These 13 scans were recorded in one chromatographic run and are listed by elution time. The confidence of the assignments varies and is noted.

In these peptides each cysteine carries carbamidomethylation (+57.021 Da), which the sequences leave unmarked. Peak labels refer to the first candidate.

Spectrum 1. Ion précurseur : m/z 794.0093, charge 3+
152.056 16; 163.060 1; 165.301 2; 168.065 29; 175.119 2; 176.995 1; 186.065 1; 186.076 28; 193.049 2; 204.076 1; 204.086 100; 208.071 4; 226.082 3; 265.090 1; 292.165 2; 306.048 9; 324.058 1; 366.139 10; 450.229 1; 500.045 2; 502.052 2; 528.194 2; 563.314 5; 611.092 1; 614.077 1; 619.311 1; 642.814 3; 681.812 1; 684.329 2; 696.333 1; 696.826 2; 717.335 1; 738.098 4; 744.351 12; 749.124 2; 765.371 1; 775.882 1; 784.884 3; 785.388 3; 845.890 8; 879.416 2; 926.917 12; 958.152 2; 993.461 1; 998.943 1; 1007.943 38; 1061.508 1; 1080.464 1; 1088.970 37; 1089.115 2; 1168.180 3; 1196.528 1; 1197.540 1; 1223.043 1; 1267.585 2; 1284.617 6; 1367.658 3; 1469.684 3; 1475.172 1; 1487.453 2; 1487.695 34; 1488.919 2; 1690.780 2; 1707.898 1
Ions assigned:
175.12	y(1)
450.23	y(4)
563.31	y(5)
765.37	y(7)
879.42	y(8)
993.46	y(9)
292.17	b(2)
168.07	oxonium HexNAc-2H2O
186.08	oxonium HexNAc-H2O
204.09	oxonium HexNAc
366.14	oxonium HexHexNAc
528.19	oxonium Hex2HexNAc
642.81	Y0++
744.35	Y1++
845.89	Y2++
926.92	Y3++
1007.94	Y4++
1088.97	Y5++
1284.62	Y0
1487.70	Y1
1690.78	Y2
Plausible peptides:
1) YKN[Glycan:HexNAc3Hex3]NSDISSTR, 90%
Monoisotopic mass: 2379.0072 Da; Cleavages seen: 6 of 10

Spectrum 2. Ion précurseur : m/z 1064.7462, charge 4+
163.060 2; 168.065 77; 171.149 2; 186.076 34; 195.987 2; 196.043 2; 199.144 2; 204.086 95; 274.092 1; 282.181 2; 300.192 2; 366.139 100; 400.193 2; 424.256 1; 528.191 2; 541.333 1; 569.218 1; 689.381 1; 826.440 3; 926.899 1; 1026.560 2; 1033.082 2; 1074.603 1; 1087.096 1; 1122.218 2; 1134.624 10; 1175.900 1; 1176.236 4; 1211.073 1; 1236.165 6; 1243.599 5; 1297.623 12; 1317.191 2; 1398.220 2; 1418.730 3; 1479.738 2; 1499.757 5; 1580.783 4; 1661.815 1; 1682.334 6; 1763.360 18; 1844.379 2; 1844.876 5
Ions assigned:
689.38	y(6)
826.44	y(7)
1026.56	y(9)
199.14	b(2)
300.19	b(3)
541.33	b(6)
282.18	b(3)-H2O
171.15	a(2)
168.07	oxonium HexNAc-2H2O
186.08	oxonium HexNAc-H2O
204.09	oxonium HexNAc
366.14	oxonium HexHexNAc
528.19	oxonium Hex2HexNAc
1033.08	Y0++
1134.62	Y1++
1236.17	Y2++
1317.19	Y3++
1398.22	Y4++
Plausible peptides:
1) VVTVAALGTN[Glycan:HexNAc6Hex6]ISIHKDEIGK, 90%
Monoisotopic mass: 4254.9511 Da; Cleavages seen: 6 of 19

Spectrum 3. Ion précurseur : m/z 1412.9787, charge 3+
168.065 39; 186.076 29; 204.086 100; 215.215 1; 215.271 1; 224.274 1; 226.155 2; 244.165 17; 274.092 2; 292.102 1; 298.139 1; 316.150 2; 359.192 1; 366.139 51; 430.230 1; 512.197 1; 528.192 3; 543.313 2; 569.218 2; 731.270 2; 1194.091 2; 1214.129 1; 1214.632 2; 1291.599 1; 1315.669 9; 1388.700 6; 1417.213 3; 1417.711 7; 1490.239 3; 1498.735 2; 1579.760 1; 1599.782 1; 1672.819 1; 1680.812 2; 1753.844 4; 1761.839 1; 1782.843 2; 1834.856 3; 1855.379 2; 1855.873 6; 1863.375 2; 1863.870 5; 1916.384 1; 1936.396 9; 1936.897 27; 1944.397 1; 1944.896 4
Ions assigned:
244.17	y(2)
359.19	y(3)
430.23	y(4)
543.31	y(5)
316.15	b(3)
226.16	y(2)-H2O
298.14	b(3)-H2O
1753.84	b(16)-H2O
168.07	oxonium HexNAc-2H2O
186.08	oxonium HexNAc-H2O
204.09	oxonium HexNAc
366.14	oxonium HexHexNAc
512.20	oxonium HexHexNAcFuc
528.19	oxonium Hex2HexNAc
1214.13	Y0++
1315.67	Y1++
1388.70	Y1+Fuc++
1417.21	Y2++
1490.24	Y2+Fuc++
1214.63	Y0++ iso1
1417.71	Y2++ iso1
Plausible peptides:
1) LDSLVAQQLQSKNECGILADPK, glycosylated (about 1810 Da of glycan, composition uncertain), 90%

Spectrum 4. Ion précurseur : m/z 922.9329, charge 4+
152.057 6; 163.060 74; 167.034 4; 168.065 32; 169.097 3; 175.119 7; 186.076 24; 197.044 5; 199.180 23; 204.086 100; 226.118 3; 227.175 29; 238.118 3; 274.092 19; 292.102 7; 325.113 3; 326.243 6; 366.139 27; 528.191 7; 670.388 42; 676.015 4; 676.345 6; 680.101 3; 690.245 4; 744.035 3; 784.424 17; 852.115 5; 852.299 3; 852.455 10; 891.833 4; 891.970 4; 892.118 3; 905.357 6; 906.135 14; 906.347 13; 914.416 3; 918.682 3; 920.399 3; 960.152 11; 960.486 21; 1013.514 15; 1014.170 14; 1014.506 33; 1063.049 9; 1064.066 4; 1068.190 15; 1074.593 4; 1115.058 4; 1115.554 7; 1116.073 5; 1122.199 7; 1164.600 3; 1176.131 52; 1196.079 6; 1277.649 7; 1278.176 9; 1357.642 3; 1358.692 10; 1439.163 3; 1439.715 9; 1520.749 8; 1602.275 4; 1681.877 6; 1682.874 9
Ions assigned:
175.12	y(1)
670.39	y(6)
227.18	b(2)
326.24	b(3)
199.18	a(2)
168.07	oxonium HexNAc-2H2O
186.08	oxonium HexNAc-H2O
204.09	oxonium HexNAc
366.14	oxonium HexHexNAc
528.19	oxonium Hex2HexNAc
784.42	Y1+++
852.12	Y2+++
906.14	Y3+++
960.15	Y4+++
1014.17	Y5+++
1074.59	Y0++
1176.13	Y1++
1277.65	Y2++
1358.69	Y3++
1439.72	Y4++
1520.75	Y5++
852.46	Y2+++ iso1
960.49	Y4+++ iso1
1014.51	Y5+++ iso1
Plausible peptides:
1) IIVPLNNRENISDPTSPLR, glycosylated (about 1541 Da of glycan, composition uncertain), 90%

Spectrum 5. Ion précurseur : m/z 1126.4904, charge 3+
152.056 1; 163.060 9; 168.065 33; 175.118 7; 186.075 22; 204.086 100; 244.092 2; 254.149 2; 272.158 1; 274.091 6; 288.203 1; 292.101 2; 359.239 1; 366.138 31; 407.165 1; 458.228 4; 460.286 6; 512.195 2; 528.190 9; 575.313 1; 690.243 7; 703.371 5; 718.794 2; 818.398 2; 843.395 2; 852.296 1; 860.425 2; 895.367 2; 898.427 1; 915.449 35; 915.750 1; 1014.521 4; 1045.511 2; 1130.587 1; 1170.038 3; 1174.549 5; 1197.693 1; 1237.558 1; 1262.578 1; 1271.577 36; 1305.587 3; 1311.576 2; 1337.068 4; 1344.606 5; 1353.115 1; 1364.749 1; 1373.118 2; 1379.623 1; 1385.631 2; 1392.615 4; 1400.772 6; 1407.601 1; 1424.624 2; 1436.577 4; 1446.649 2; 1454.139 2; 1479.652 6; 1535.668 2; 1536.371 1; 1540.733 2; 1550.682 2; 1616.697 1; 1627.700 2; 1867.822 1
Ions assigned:
175.12	y(1)
288.20	y(2)
359.24	y(3)
460.29	y(4)
575.31	y(5)
703.37	y(6)
818.40	y(7)
915.45	y(8)
458.23	y(8)++
1014.52	y(9)
1174.55	y(10)
1305.59	y(11)
1392.62	y(12)
1479.65	y(13)
1550.68	y(14)
272.16	b(3)
860.43	b(8)
1424.62	b(13)
898.43	y(8)-NH3
254.15	b(3)-H2O
843.40	b(8)-NH3
1407.60	b(13)-NH3
168.07	oxonium HexNAc-2H2O
186.08	oxonium HexNAc-H2O
204.09	oxonium HexNAc
366.14	oxonium HexHexNAc
512.20	oxonium HexHexNAcFuc
528.19	oxonium Hex2HexNAc
915.75	Y2+++
1170.04	Y0++
1271.58	Y1++
1344.61	Y1+Fuc++
1373.12	Y2++
1454.14	Y3++
244.09	internal DQ
Plausible peptides:
1) GLTFQQNASSMCVPDQDTAIR with an N-glycan of about 1038 Da, composition not settled, 90%

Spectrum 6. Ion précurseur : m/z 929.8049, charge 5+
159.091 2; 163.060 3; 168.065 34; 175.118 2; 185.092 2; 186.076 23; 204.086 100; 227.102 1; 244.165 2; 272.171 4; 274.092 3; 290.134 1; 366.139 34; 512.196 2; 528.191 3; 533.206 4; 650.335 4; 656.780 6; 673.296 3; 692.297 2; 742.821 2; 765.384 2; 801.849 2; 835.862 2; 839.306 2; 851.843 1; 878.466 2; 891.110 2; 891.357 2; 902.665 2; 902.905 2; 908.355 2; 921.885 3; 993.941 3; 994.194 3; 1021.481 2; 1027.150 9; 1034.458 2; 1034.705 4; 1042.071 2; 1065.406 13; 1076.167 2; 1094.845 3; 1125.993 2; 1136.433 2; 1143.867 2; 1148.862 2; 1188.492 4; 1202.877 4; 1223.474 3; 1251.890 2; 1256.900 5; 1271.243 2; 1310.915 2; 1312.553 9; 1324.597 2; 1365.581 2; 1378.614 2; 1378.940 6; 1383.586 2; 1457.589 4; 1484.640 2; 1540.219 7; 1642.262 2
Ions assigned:
650.34	y(6)
1312.55	y(12)
656.78	y(12)++
1383.59	y(13)
692.30	y(13)++
1484.64	y(14)
742.82	y(14)++
835.86	y(15)++
765.38	b(8)
878.47	b(9)
1365.58	y(13)-H2O
168.07	oxonium HexNAc-2H2O
186.08	oxonium HexNAc-H2O
204.09	oxonium HexNAc
366.14	oxonium HexHexNAc
512.20	oxonium HexHexNAcFuc
528.19	oxonium Hex2HexNAc
1027.15	Y1+++
1094.85	Y2+++
1148.86	Y3+++
1202.88	Y4+++
1256.90	Y5+++
1540.22	Y1++
159.09	immonium W
Plausible peptides:
1) AEIHGGSLIN[Glycan:HexNAc4Hex5Fuc1]LTWTAPGDDYDHGTAHK, 90%
Monoisotopic mass: 4643.9921 Da; Cleavages seen: 7 of 26

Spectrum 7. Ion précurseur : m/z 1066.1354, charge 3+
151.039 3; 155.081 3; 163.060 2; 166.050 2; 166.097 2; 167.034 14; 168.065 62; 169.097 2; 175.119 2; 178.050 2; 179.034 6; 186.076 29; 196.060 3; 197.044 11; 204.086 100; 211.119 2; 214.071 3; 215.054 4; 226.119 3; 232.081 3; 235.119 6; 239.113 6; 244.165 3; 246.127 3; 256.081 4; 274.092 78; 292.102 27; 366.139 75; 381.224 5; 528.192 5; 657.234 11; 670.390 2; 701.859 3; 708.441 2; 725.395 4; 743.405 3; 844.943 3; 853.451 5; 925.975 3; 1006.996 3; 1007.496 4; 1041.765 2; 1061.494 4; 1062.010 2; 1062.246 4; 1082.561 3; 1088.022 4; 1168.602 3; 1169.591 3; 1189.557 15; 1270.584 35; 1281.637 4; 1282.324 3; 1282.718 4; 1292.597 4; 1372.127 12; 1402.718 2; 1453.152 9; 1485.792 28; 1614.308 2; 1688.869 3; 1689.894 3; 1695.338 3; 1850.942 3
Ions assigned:
244.17	y(2)
381.22	y(3)
708.44	y(6)
168.07	oxonium HexNAc-2H2O
186.08	oxonium HexNAc-H2O
204.09	oxonium HexNAc
274.09	oxonium NeuAc-H2O
292.10	oxonium NeuAc
366.14	oxonium HexHexNAc
528.19	oxonium Hex2HexNAc
657.23	oxonium HexHexNAcNeuAc
743.41	Y1++
844.94	Y2++
925.98	Y3++
1007.00	Y4++
1088.02	Y5++
1282.72	Y0
1485.79	Y1
1688.87	Y2
1850.94	Y3
235.12	internal HP
1007.50	Y4++ iso1
Plausible peptides:
1) AEFN[Glycan:HexNAc4Hex5NeuAc1]ITLIHPK, 90%
Monoisotopic mass: 3195.3852 Da; Cleavages seen: 3 of 10

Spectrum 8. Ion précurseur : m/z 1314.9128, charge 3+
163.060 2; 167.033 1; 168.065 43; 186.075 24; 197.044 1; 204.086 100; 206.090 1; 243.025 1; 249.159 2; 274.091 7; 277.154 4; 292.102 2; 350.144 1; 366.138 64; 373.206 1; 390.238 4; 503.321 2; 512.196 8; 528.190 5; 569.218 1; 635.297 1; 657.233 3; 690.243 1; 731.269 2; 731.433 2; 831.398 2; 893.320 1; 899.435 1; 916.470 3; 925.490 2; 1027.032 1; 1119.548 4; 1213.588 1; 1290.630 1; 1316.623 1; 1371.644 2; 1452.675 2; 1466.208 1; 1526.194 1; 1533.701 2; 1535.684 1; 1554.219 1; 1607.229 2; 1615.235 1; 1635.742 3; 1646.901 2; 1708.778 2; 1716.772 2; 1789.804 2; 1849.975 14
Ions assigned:
635.30	y(6)
916.47	y(9)
277.15	b(2)
390.24	b(3)
503.32	b(4)
731.43	b(6)
899.44	y(9)-NH3
249.16	a(2)
168.07	oxonium HexNAc-2H2O
186.08	oxonium HexNAc-H2O
204.09	oxonium HexNAc
366.14	oxonium HexHexNAc
512.20	oxonium HexHexNAcFuc
528.19	oxonium Hex2HexNAc
925.49	Y1++
1027.03	Y2++
1646.90	Y0
1849.98	Y1
Plausible peptides:
1) YIIILDPAISGNETK with an N-glycan of about 2296 Da, composition not settled, 90%

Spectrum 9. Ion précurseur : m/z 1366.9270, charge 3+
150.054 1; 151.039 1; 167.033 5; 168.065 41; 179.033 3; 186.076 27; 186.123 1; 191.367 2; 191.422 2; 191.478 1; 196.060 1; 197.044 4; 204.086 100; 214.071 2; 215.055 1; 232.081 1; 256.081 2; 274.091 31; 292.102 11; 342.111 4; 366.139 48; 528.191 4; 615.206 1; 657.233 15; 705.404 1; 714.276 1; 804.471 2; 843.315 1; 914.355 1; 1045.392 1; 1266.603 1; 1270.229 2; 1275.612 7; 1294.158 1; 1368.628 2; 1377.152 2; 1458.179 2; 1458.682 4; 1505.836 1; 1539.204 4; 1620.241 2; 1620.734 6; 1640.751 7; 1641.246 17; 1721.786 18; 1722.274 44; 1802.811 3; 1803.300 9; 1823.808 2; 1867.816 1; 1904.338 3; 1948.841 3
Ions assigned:
342.11	y(2)
615.21	y(5)
714.28	y(6)
843.32	y(7)
914.36	y(8)
1045.39	y(9)
705.40	b(7)
804.47	b(8)
168.07	oxonium HexNAc-2H2O
186.08	oxonium HexNAc-H2O
204.09	oxonium HexNAc
274.09	oxonium NeuAc-H2O
292.10	oxonium NeuAc
366.14	oxonium HexHexNAc
528.19	oxonium Hex2HexNAc
657.23	oxonium HexHexNAcNeuAc
1275.61	Y1++
1377.15	Y2++
1458.18	Y3++
1539.20	Y4++
1620.24	Y5++
186.12	internal GK
1458.68	Y3++ iso1
1620.73	Y5++ iso1
Plausible peptides:
1) LAGKPTHVN[Glycan:HexNAc4Hex4NeuAc1]VSVVMAEVDGTCY, 90%
Monoisotopic mass: 4097.7590 Da; Cleavages seen: 8 of 21

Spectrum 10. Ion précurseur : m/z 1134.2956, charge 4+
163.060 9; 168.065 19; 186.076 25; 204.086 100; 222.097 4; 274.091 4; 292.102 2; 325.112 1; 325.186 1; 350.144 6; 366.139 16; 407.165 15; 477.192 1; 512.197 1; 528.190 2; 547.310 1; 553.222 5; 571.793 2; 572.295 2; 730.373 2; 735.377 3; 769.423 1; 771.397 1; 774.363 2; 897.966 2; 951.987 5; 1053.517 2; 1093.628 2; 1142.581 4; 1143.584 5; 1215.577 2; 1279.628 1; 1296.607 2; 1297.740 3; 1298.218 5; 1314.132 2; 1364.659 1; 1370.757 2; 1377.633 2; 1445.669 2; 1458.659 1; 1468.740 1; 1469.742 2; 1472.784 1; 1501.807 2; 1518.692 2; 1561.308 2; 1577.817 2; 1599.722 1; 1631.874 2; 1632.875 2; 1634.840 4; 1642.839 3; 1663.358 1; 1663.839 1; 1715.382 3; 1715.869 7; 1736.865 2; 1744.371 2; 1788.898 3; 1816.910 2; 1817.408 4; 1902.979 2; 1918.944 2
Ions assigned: none
Plausible peptides: no confident match

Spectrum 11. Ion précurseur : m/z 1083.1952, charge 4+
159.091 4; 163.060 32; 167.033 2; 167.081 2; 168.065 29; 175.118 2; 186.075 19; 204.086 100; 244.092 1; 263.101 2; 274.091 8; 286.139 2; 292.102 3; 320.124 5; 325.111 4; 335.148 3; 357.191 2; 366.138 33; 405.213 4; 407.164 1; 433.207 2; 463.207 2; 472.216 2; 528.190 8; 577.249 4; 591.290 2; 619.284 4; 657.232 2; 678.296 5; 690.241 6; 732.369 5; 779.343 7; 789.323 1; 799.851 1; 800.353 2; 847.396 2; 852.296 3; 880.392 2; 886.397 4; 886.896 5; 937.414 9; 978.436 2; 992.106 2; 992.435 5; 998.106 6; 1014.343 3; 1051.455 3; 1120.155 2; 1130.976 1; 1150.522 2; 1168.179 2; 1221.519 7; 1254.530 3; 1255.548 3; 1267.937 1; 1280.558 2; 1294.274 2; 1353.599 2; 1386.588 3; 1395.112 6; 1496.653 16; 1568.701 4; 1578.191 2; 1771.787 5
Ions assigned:
175.12	y(1)
335.15	y(2)
463.21	y(3)
577.25	y(4)
678.30	y(5)
779.34	y(6)
880.39	y(7)
937.41	y(8)
1051.46	y(9)
1150.52	y(10)
1568.70	y(14)
263.10	b(2)
320.12	b(3)
433.21	b(4)
619.28	b(5)
732.37	b(6)
847.40	b(7)
978.44	b(8)
1221.52	b(10)
1280.56	y(11)-NH3
1255.55	y(22)-NH3++
405.21	a(4)
591.29	a(5)
168.07	oxonium HexNAc-2H2O
186.08	oxonium HexNAc-H2O
204.09	oxonium HexNAc
366.14	oxonium HexHexNAc
528.19	oxonium Hex2HexNAc
998.11	Y1+++
1395.11	Y0++
1496.65	Y1++
244.09	internal NE
286.14	internal DGL
357.19	internal GLW
472.22	internal DGLW
159.09	immonium W
Plausible peptides:
1) FDGLWIDMNEPSSFVNGTTTNQCR with an N-glycan of about 1541 Da, composition not settled, 90%

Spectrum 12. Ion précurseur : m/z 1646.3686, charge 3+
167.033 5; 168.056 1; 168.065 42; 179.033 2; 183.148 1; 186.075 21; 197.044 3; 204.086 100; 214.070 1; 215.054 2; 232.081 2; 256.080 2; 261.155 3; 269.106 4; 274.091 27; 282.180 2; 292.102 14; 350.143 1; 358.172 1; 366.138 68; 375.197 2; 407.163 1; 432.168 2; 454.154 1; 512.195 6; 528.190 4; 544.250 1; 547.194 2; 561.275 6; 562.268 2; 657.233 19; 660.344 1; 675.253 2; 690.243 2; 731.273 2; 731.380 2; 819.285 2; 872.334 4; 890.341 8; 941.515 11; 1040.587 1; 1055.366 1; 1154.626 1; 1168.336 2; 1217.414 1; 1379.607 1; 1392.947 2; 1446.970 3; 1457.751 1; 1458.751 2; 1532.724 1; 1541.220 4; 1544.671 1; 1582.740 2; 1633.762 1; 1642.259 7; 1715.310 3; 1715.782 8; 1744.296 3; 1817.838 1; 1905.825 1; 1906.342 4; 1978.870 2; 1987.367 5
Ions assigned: none
Plausible peptides: no peptide assigned

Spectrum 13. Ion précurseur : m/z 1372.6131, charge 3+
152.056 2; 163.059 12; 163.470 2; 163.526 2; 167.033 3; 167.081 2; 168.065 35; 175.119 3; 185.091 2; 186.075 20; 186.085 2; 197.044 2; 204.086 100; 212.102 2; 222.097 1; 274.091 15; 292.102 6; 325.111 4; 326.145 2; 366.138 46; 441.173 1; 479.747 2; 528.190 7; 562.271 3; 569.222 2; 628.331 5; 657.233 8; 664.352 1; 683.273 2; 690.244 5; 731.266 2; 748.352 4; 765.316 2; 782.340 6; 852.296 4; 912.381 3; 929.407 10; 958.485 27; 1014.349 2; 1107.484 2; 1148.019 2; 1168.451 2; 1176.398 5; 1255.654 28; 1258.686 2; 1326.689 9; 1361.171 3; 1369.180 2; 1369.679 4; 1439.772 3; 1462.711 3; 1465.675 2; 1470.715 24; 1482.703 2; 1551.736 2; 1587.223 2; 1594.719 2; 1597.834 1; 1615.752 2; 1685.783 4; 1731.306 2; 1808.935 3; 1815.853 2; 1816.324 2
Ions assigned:
175.12	y(1)
562.27	y(5)
748.35	y(6)
958.49	y(8)
479.75	y(8)++
1255.65	y(11)
628.33	y(11)++
1326.69	y(12)
1439.77	y(13)
1597.83	y(15)
1808.94	y(17)
212.10	b(2)
326.15	b(3)
683.27	b(6)
782.34	b(7)
929.41	b(8)
1482.70	b(14)
765.32	b(7)-NH3
912.38	b(8)-NH3
1465.68	b(14)-NH3
168.07	oxonium HexNAc-2H2O
186.08	oxonium HexNAc-H2O
204.09	oxonium HexNAc
366.14	oxonium HexHexNAc
528.19	oxonium Hex2HexNAc
1369.18	Y0++
1470.72	Y1++
167.08	internal PS-H2O
185.09	internal PS
441.17	internal PNND
1369.68	Y0++ iso1
Plausible peptides:
1) NPNNDQVFPNGTLAPSIPIWGGSWR plus an N-glycan near 1378 Da; its composition is open, 90%

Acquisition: The peptides result from digestion with trypsin. Fragment ions were generated by HCD.